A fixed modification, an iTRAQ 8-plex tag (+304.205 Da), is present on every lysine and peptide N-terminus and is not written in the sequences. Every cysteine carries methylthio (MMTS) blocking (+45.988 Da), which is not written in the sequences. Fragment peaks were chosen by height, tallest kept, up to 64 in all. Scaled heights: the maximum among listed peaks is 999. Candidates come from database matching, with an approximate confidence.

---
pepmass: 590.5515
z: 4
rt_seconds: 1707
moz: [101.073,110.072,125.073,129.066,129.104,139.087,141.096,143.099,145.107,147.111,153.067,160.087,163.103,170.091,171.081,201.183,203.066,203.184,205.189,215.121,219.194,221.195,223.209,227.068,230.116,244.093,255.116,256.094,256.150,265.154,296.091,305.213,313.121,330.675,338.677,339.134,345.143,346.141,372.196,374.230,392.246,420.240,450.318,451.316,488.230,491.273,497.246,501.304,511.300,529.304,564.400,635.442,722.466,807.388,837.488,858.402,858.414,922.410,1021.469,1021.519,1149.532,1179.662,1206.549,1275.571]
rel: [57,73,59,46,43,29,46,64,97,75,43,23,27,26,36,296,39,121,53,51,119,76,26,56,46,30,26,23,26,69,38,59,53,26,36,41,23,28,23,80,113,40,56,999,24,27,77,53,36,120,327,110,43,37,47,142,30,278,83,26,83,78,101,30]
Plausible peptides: {"SHMM[Oxidation]DVQGSTQDSAIK": "65%", "SHM[Oxidation]MDVQGSTQDSAIK": "35%"}
Protein match: Protein disulfide-isomerase A4 (PDIA4, P13667) | Residues: 371-386 | Taxon: Homo sapiens | Observed mass: 2358.177 Da
Annotated peaks (best match):
mz,ion
451.316,y1
564.400,y2
922.410,b5
858.402,b5-64
529.304,b2
392.246,b1
635.442,y3
1206.549,b8
1021.469,b6
1149.532,b7
110.072,immonium H
265.154,b2^2+
305.213,whole tag
501.304,a2
837.488,y5
722.466,y4
203.066,int. DS
807.388,b4
511.300,b2-18
244.093,int. QD
1275.571,b9-18
256.150,b2-18^2+
330.675,b3^2+

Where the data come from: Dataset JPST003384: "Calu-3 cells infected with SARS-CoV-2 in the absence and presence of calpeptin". The sample was obtained from Homo sapiens. Experimental condition: strain: Calu-3; material: cells. The peptides come from proteins digested with trypsin. Instrument | TripleTOF 5600.